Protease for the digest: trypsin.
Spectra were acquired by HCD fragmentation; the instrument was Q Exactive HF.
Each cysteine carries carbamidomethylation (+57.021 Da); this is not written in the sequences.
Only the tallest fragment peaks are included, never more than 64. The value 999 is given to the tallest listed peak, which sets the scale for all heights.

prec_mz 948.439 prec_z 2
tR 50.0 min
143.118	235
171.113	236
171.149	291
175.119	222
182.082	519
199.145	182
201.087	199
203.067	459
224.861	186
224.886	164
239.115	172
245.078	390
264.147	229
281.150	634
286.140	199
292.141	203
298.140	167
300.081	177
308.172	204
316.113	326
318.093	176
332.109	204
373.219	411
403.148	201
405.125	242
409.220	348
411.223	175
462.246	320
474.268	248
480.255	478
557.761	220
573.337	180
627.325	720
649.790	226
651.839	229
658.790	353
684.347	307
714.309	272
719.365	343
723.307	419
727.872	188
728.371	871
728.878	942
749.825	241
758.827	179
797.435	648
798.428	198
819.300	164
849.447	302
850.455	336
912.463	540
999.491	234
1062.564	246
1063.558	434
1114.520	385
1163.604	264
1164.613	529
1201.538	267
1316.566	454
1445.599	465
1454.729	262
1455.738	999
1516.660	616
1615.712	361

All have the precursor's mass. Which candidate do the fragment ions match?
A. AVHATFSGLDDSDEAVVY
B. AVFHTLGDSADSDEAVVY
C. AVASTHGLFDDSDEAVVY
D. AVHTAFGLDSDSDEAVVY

The answer is D.

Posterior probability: 99%
Peaks accounted for: 182.082 y1 | 281.150 y2 | 171.113 b2 | 308.172 b3 | 409.220 b4 | 480.255 b5 | 627.325 b6 | 684.347 b7 | 797.435 b8 | 912.463 b9 | 999.491 b10 | 1114.520 b11 | 557.761 b11^2+ | 1201.538 b12 | 1316.566 b13 | 658.790 b13^2+ | 1445.599 b14 | 723.307 b14^2+ | 1516.660 b15 | 758.827 b15^2+ | 1615.712 b16 | 462.246 b5-18 | 649.790 b13-18^2+ | 714.309 b14-18^2+ | 749.825 b15-18^2+ | 143.118 a2 | 171.149 VV-28 internal | 199.145 VV internal | 201.087 EA internal | 203.067 DS internal | 239.115 HT internal | 245.078 DE internal | 286.140 GLD internal | 300.081 DSD-18 internal | 316.113 DEA internal | 318.093 DSD internal | 332.109 SDE internal | 403.148 SDEA internal | 405.125 DSDS internal